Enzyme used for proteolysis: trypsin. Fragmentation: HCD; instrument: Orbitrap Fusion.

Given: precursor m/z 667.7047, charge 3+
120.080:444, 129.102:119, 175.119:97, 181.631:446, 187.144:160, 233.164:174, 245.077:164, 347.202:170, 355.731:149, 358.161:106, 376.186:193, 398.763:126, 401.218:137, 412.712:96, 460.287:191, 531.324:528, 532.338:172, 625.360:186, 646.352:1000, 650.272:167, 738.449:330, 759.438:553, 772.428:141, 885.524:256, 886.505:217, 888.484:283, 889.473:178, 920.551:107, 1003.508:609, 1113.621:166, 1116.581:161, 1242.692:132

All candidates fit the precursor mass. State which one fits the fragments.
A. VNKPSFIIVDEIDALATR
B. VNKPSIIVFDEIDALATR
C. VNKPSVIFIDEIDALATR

Answer: C

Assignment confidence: very high, 99%
Identified fragments: 646.352 (y6), 1003.508 (y9), 759.438 (y7), 531.324 (y5), 120.080 (Imm-F), 738.449 (b7), 888.484 (y8), 885.524 (b8), 376.186 (FID internal), 460.287 (y4), 625.360 (b6), 347.202 (y3), 1113.621 (b10), 245.077 (DE internal), 1116.581 (y10), 1242.692 (b11), 358.161 (IDE internal), 175.119 (y1)